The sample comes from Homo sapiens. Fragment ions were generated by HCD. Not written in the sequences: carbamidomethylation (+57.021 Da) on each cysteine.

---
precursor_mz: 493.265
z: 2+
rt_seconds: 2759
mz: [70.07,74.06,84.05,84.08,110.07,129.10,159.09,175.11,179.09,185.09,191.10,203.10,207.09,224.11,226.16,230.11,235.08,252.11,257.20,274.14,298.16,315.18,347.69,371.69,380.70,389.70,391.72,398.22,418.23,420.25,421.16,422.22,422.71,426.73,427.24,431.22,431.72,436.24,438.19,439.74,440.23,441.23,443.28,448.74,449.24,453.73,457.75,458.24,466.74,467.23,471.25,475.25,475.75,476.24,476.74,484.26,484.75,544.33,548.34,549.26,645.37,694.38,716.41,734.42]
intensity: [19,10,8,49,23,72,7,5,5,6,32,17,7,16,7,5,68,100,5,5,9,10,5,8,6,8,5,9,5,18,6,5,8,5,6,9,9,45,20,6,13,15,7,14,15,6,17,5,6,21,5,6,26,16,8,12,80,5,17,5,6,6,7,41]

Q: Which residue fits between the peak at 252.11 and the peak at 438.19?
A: Here the gap is 186.08, a match for tryptophan (W) with its residue mass of 186.08.

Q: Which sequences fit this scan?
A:
1. NHWKKTTA (confident, 99%)

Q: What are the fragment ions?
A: 74.06 [imm(T)], 84.08 [imm(K-NH3)], 110.07 [imm(H)], 159.09 [imm(W)], 175.11 [TT-CO internal], 185.09 [TT-H2O internal], 191.10 [y2], 203.10 [TT internal], 224.11 [a2], 235.08 [b2-NH3], 252.11 [b2], 257.20 [KK internal], 274.14 [y3-H2O], 315.18 [WK internal], 347.69 [b5(2+)], 389.70 [b6-NH3(2+)], 398.22 [b6(2+)], 420.25 [y4], 421.16 [b3-NH3], 427.24 [y7-H2O(2+)], 436.24 [y7(2+)], 438.19 [b3], 439.74 [b7-H2O(2+)], 440.23 [b7-NH3(2+)], 443.28 [WKK internal], 448.74 [b7(2+)], 449.24 [b7(2+) iso1], 484.26 [precursor-H2O(2+)], 484.75 [precursor-NH3(2+)], 544.33 [WKKT internal], 548.34 [y5], 549.26 [b4-NH3], 694.38 [b5], 716.41 [y6-H2O], 734.42 [y6]

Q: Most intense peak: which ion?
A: The peak at m/z 252.11 is assigned to b2, which represents the first 2 residues (NH), charge 1+.

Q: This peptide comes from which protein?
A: Acylglycerol kinase, mitochondrial (AGK, Q53H12), residues 10 to 17.

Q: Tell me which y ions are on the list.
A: y2, y4, y5, y6 and y7.